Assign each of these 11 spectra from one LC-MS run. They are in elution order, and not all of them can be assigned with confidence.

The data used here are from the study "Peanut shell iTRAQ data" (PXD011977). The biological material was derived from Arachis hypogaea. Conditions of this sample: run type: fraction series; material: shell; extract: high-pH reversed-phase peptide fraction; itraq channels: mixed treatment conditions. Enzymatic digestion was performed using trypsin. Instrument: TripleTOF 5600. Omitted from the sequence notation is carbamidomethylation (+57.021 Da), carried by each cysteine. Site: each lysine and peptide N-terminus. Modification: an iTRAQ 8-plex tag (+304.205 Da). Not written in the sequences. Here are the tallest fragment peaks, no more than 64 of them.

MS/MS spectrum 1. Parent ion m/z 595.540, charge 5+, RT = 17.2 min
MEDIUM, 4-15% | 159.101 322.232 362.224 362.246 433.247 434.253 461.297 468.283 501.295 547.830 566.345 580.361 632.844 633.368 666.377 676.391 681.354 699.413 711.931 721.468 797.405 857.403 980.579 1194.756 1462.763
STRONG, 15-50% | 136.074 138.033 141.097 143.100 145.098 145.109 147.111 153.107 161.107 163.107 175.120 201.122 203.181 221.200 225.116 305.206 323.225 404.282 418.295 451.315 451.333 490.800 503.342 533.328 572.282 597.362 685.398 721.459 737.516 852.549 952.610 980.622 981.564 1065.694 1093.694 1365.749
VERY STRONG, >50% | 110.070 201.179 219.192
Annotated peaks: 451.315 (y1), 721.459 (y3), 632.844 (y8++), 1365.749 (y9), 1462.763 (y10), 737.516 (b1), 980.579 (b3), 490.800 (b3++), 1093.694 (b4), 711.931 (b7-H2O++), 952.610 (a3)
Possible sequences:
#1 KNEIVFTAPTGEEIN[Deamidated]NRK, 0.30
#2 KNEIVFTAPTGEEINNRK at M+1, 0.10
#3 other, 0.60

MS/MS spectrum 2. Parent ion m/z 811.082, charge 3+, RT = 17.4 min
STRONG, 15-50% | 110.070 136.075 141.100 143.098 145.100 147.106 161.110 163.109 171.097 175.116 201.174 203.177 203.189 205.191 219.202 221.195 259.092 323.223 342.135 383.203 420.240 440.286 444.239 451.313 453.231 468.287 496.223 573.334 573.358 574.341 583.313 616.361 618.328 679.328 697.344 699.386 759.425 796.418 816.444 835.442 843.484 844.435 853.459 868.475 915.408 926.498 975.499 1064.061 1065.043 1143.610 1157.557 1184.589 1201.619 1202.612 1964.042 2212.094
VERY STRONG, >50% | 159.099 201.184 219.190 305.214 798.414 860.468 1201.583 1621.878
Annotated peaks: 175.116 (y1), 573.334 (y5), 759.425 (y6), 860.468 (y7), 975.499 (y8), 1201.583 (y10), 583.313 (b2), 697.344 (b3), 679.328 (b3-H2O), 440.286 (a1), 136.075 (Imm-Y), 305.214 (whole tag)
Possible sequences:
#1 YN[Deamidated]NTKPEDTWPTISR, 0.90
#2 YNN[Deamidated]TKPEDTWPTISR, 0.05
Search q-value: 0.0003
Organism: Arachis hypogaea

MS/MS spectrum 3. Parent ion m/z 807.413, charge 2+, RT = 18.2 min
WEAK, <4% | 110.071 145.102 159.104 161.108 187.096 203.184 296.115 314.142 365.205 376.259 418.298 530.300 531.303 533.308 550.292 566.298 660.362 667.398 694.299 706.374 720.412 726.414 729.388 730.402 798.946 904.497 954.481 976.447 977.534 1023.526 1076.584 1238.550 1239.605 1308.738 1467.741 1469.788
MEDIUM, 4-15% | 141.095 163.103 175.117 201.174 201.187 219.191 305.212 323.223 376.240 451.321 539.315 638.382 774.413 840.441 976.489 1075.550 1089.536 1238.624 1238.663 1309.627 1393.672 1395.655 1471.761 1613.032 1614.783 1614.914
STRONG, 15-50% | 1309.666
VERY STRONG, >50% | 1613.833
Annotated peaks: 175.117 (y1), 660.362 (y6), 774.413 (y7), 1075.550 (y10), 1238.624 (y11), 539.315 (b2), 638.382 (b3), 840.441 (b5), 954.481 (b6), 305.212 (whole tag)
Possible sequences:
#1 AYVSN[Deamidated]NLSLGDR, 0.60
#2 other, 0.40

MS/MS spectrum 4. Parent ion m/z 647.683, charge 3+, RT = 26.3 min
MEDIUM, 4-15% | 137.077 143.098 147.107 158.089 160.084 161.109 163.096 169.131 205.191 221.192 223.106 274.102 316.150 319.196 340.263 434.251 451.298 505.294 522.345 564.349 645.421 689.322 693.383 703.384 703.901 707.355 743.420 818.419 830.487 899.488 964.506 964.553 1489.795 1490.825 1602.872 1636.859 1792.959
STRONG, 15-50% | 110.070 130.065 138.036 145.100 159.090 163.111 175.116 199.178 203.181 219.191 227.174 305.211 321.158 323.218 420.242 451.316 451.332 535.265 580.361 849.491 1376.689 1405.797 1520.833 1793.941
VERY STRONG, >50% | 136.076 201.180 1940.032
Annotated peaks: 175.116 (y1), 564.349 (y4), 693.383 (y5), 849.491 (y7), 964.506 (y8), 1405.797 (y12), 703.384 (y12++), 1520.833 (y13), 420.242 (b1), 535.265 (b2), 707.355 (b4), 1376.689 (b10), 1489.795 (b11), 1602.872 (b12), 321.158 (y2-NH3), 1940.032 (precursor), 136.076 (Imm-Y), 305.211 (whole tag)
Possible sequences:
#1 DDATIRDGVELIYR at M+1, 0.99
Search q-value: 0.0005

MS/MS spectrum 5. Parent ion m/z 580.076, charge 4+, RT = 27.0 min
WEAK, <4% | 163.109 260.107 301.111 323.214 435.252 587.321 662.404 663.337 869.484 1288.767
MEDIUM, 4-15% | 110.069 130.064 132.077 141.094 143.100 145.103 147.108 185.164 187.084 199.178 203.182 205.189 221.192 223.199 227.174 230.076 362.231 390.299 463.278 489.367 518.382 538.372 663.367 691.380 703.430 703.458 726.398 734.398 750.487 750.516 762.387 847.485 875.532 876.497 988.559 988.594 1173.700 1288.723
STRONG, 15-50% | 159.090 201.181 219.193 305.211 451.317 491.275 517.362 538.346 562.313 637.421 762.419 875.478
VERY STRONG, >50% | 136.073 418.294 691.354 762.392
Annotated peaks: 451.317 (y1), 662.404 (y3), 875.532 (y5), 1173.700 (y8), 1288.723 (y9), 726.398 (y10++), 418.294 (b1), 517.362 (b2), 390.299 (a1), 489.367 (a2), 301.111 (internal N[Deamidated]NA), 136.073 (Imm-Y), 159.090 (Imm-W), 305.211 (whole tag)
Possible sequences:
#1 LVWYYN[Deamidated]NALGRPNK, 0.70
#2 LVWYYNN[Deamidated]ALGRPNK, 0.10
#3 LVWYYNNALGRPNK at M+1, 0.05

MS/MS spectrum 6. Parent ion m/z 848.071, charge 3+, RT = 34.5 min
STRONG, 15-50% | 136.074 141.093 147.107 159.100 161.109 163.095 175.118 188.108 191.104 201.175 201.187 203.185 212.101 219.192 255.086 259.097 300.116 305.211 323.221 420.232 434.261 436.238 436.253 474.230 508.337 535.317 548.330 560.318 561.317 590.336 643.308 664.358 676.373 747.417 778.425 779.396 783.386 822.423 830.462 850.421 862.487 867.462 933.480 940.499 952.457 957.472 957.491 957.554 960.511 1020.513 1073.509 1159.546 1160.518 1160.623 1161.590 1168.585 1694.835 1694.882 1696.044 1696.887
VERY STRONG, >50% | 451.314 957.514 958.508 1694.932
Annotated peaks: 175.118 (y1), 560.318 (y5), 957.491 (y8), 1159.546 (y10), 436.253 (b1), 535.317 (b2), 664.358 (b3), 779.396 (b4), 850.421 (b5), 933.480 (b6-H2O), 1020.513 (b7-H2O), 305.211 (whole tag), 561.317 (y5 isotope)
Possible sequences:
#1 MVEDATSETLSDPNWGTNLR at M+2, 0.90
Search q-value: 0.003

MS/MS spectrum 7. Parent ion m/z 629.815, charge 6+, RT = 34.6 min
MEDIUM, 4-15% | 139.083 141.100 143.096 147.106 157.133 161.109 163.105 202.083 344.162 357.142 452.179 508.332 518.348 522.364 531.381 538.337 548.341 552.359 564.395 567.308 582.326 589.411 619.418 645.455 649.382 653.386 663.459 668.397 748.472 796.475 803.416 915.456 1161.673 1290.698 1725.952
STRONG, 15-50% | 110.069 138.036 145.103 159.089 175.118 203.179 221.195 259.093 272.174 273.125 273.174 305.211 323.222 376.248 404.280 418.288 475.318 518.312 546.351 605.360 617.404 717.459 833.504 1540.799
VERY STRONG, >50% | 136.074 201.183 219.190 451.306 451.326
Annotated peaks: 451.326 (y1), 508.332 (y2), 833.504 (y5), 1161.673 (y8), 1290.698 (y9), 1540.799 (y11), 404.280 (b1), 617.404 (b3), 136.074 (Imm-Y), 305.211 (whole tag)
Possible sequences:
#1 VNVNNTEGEFYQYSVALSYEDGRPVEGK at M+1, 0.45
#2 VNVNN[Deamidated]TEGEFYQYSVALSYEDGRPVEGK, 0.15
#3 VNVN[Deamidated]NTEGEFYQYSVALSYEDGRPVEGK, 0.15
#4 other, 0.25

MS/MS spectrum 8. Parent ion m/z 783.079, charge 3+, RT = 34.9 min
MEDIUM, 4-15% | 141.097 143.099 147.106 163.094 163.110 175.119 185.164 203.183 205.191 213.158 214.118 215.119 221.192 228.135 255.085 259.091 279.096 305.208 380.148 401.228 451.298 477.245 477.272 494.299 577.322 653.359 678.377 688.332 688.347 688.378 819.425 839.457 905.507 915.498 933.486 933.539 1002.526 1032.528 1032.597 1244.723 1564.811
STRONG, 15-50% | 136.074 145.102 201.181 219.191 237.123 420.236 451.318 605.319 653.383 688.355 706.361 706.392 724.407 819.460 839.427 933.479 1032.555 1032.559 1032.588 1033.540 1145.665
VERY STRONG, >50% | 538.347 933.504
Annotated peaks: 451.318 (y1), 538.347 (y2), 653.383 (y3), 724.407 (y4), 839.427 (y5), 420.236 (b1), 605.319 (b3), 706.361 (b4), 819.460 (b5), 933.486 (b6), 1032.559 (b7), 1145.665 (b8), 1244.723 (b9), 706.392 (y4-H2O), 688.355 (b4-H2O), 915.498 (b6-H2O), 577.322 (a3), 185.164 (internal VL-CO), 213.158 (internal VL), 214.118 (internal NV), 228.135 (internal LN), 279.096 (internal YD), 477.272 (internal LVTY), 136.074 (Imm-Y)
Possible sequences:
#1 N[Deamidated]GQTLNVLVTYDAN[Deamidated]SK, 0.99
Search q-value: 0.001
Organism: Arachis hypogaea

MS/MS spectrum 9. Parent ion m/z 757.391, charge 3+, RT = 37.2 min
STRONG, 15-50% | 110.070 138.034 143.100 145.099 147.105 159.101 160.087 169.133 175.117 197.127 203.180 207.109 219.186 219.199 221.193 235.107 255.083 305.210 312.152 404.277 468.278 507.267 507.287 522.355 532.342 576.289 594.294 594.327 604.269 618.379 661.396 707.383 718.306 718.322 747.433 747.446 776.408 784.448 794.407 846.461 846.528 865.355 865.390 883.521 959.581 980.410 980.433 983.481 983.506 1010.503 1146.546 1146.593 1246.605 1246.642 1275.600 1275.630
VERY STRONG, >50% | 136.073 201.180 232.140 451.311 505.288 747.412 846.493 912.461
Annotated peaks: 175.117 (y1), 505.288 (b2), 618.379 (b3), 747.412 (b4), 846.493 (b5), 959.581 (b6), 1246.605 (y11-CH4SO), 136.073 (Imm-Y), 305.210 (whole tag)
Possible sequences:
#1 AEIEVIPVDYINTAM[Oxidation]DR at M+1, 0.40
#2 other, 0.60

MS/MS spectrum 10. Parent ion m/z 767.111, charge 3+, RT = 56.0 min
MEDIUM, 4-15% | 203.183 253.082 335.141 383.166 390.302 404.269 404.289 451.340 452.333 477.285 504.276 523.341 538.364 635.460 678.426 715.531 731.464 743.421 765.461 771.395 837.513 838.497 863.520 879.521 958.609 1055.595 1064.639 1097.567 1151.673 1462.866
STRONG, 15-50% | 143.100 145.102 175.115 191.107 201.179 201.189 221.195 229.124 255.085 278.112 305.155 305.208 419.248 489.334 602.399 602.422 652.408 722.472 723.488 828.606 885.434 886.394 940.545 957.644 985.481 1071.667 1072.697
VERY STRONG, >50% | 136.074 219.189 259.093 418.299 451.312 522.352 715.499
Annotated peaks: 451.312 (y1), 522.352 (y2), 722.472 (y4), 837.513 (y5), 419.248 (y5++), 1064.639 (y7), 418.299 (b1), 489.334 (b2), 602.422 (b3), 715.499 (b4), 957.644 (b6), 1071.667 (b8), 390.302 (a1), 278.112 (internal GGY), 136.074 (Imm-Y)
Possible sequences:
#1 IALILEGGYNLDSIAK at M+1, 0.85
#2 IALILEGGYN[Deamidated]LDSIAK, 0.10
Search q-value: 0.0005

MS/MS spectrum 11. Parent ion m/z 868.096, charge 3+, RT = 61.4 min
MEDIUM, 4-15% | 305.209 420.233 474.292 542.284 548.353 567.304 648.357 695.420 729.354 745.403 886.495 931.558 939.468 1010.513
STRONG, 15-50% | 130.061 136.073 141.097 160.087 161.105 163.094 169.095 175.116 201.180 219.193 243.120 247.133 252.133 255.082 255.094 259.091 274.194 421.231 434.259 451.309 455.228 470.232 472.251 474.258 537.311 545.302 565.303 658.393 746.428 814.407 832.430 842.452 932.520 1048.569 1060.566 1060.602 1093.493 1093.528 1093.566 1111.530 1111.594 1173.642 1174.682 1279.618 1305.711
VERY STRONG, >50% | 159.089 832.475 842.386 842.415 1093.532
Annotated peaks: 175.116 (y1), 474.258 (y4), 545.302 (y5), 658.393 (y6), 1060.566 (y10), 1173.642 (y11), 434.259 (b1), 565.303 (b2), 842.415 (b4), 939.468 (b5), 1111.530 (b7), 1010.513 (y18-NH3++), 1093.528 (b7-H2O), 1279.618 (b8-H2O), 537.311 (a2), 814.407 (a4), 136.073 (Imm-Y), 159.089 (Imm-W)
Possible sequences:
#1 EMYNPATWMLEVSSIAAEVR at M+1, 0.99
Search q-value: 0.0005